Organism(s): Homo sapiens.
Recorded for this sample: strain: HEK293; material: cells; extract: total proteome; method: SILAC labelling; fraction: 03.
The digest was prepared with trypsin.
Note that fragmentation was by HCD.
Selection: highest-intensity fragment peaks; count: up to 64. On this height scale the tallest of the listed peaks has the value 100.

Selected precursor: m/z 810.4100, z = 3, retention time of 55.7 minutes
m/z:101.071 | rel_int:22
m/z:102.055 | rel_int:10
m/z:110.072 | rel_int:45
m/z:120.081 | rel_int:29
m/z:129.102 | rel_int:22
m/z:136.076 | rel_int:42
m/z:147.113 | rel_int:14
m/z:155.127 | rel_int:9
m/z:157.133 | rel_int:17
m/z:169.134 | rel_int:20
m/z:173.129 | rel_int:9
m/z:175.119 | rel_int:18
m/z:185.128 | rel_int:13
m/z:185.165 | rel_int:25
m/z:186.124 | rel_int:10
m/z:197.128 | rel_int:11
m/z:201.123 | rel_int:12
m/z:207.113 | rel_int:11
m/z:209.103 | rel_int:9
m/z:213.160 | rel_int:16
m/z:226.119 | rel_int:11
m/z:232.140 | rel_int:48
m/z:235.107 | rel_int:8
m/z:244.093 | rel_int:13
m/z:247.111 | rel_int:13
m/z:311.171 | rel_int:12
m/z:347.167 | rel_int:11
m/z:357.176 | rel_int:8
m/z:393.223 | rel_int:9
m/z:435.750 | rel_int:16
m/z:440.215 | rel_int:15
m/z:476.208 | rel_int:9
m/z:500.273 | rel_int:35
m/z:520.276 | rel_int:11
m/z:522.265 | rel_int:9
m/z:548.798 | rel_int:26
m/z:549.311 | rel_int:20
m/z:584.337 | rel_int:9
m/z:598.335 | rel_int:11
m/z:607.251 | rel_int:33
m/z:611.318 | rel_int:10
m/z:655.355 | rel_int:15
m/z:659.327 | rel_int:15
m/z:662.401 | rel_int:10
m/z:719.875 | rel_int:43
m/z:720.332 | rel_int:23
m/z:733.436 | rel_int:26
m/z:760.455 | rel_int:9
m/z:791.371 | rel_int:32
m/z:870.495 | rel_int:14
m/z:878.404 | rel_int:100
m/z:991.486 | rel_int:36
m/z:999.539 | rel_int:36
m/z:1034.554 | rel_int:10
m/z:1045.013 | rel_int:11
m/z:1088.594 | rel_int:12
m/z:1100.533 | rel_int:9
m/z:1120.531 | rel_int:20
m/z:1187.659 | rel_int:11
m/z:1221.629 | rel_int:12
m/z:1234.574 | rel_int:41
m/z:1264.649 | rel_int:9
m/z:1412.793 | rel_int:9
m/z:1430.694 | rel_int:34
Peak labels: 175.119 y1 +R; 232.140 y2 +G; 347.167 y3 +D; 476.208 y4 +E; 607.251 y5 +M; 720.332 y6 +L; 791.371 y7 +A; 878.404 y8 +S; 991.486 y9 +L; 1120.531 y10 +E; 1234.574 y11 +N; 1430.694 y13 +PV; 1045.013 y19(2+); 213.160 b2 +VL; 549.311 b5 +QHA; 662.401 b6 +L; 733.436 b7 +A; 870.495 b8 +H; 435.750 b8(2+); 999.539 b9 +E; 500.273 b9(2+); 548.798 b10(2+) +P; 598.335 b11(2+) +V; 655.355 b12(2+) +N; 719.875 b13(2+) +E; 1100.533 y20-NH3(2+); 185.165 a2; 157.133 internal AL-CO; 169.134 internal PV-CO; 173.129 internal LS-CO; 185.128 internal AL; 197.128 internal PV; 201.123 internal LS; 209.103 internal HA; 244.093 internal NE; 311.171 internal PVN; 357.176 internal NEL; 393.223 internal HALA; 440.215 internal EPVN; 101.071 Imm-Q; 102.055 Imm-E; 110.072 Imm-H
Sequence: VLQHALAHEPVNELSALMEDGR, near certain
Mods: none | Elemental formula: C104H169N31O34S | Calculated mass: 2428.2169 Da | Precursor error: -3.6 ppm | Protein: Tetratricopeptide repeat protein 21B (TTC21B, Q7Z4L5) | Protein positions: 811-832 | Precursor neutral mass: 2428.208 Da | Order not shown by the fragments: V1-L2, H4-A5